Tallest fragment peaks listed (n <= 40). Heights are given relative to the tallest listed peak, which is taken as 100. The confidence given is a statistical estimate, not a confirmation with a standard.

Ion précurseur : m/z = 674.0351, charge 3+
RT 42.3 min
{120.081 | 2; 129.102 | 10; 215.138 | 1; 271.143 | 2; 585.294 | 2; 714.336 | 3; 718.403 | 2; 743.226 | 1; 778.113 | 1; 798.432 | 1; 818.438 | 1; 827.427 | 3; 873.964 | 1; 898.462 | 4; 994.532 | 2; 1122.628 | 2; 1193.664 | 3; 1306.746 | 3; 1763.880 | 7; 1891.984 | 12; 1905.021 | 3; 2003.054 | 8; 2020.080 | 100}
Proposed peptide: KKELNYFAKALESPERP
P(correct): 99%
Next best: n/a
PTMs: none
Chemical formula: C92H146N24O27
Mass error: +2.2 ppm
Share of listed intensity explained: 90%
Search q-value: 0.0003
Organism: Bos taurus
Observed mass: 2019.083 Da
Residues whose order the peaks leave open: E3-A8, S13-R16
Fragment ions: 120.081 [imm F], 129.102 [b2^2], 585.294 [y5], 714.336 [y6], 718.403 [b12^2], 827.427 [y7], 898.462 [y8], 994.532 [b8], 1122.628 [b9], 1193.664 [b10], 1306.746 [b11], 1763.880 [y15], 1891.984 [y16], 1905.021 [b16], 2020.080 [precursor]

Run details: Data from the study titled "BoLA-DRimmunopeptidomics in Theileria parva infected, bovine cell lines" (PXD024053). This one is from Bos taurus. Protease treatment was omitted before the peptides were measured.